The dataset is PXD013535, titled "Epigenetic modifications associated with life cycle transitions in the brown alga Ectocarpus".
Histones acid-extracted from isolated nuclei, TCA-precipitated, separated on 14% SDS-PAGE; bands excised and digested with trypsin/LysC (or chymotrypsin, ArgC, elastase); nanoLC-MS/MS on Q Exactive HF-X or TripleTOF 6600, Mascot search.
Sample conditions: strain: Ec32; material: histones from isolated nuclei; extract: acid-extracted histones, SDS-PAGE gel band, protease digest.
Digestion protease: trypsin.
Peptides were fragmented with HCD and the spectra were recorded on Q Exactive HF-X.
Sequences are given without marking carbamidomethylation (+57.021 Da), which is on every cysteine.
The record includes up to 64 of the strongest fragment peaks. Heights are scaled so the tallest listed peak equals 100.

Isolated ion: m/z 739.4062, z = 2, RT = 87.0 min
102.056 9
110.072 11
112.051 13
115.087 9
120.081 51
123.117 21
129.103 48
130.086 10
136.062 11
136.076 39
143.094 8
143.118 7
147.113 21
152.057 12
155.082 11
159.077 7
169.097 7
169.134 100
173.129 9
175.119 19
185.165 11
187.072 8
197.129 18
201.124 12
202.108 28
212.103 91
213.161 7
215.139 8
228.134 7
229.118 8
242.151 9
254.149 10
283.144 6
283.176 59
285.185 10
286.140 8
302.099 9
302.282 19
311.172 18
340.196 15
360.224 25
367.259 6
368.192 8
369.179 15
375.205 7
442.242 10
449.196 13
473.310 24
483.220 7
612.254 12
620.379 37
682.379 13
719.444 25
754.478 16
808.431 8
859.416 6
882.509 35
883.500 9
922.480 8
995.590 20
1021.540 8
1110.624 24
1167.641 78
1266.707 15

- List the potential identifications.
  GGPVGDLYVFLNVK - secure

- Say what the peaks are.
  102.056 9 unassigned
110.072 11 unassigned
112.051 13 unassigned
115.087 9 unassigned
120.081 51 immonium F
123.117 21 unassigned
129.103 48 y1-H2O
130.086 10 y1-NH3
136.062 11 unassigned
136.076 39 immonium Y
143.094 8 unassigned
143.118 7 unassigned
147.113 21 y1
152.057 12 unassigned
155.082 11 int. GP
159.077 7 unassigned
169.097 7 unassigned
169.134 100 int. PV-CO
173.129 9 unassigned
175.119 19 unassigned
185.165 11 unassigned
187.072 8 unassigned
197.129 18 int. PV
201.124 12 int. DL-CO
202.108 28 unassigned
212.103 91 b3
213.161 7 unassigned
215.139 8 unassigned
228.134 7 int. LN
229.118 8 int. DL
242.151 9 unassigned
254.149 10 int. GPV
283.144 6 unassigned
283.176 59 a4
285.185 10 unassigned
286.140 8 int. GDL
302.099 9 unassigned
302.282 19 unassigned
311.172 18 b4
340.196 15 a5
360.224 25 y3
367.259 6 unassigned
368.192 8 b5
369.179 15 int. PVGD
375.205 7 int. FLN
442.242 10 unassigned
449.196 13 unassigned
473.310 24 y4
483.220 7 b6
612.254 12 unassigned
620.379 37 y5
682.379 13 y12++
719.444 25 y6
754.478 16 unassigned
808.431 8 unassigned
859.416 6 unassigned
882.509 35 y7
883.500 9 unassigned
922.480 8 unassigned
995.590 20 y8
1021.540 8 unassigned
1110.624 24 y9
1167.641 78 y10
1266.707 15 y11

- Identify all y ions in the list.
  y1, y3, y4, y5, y6, y7, y8, y9, y10, y11 and y12.

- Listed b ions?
  b3, b4, b5 and b6.

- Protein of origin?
  Heat shock protein 40 (Hsp, D8LFN1), residues 346 to 359.

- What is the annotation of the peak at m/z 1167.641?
  Ion y10 is the peak at m/z 1167.641: the last 10 residues (GDLYVFLNVK), charge 1+.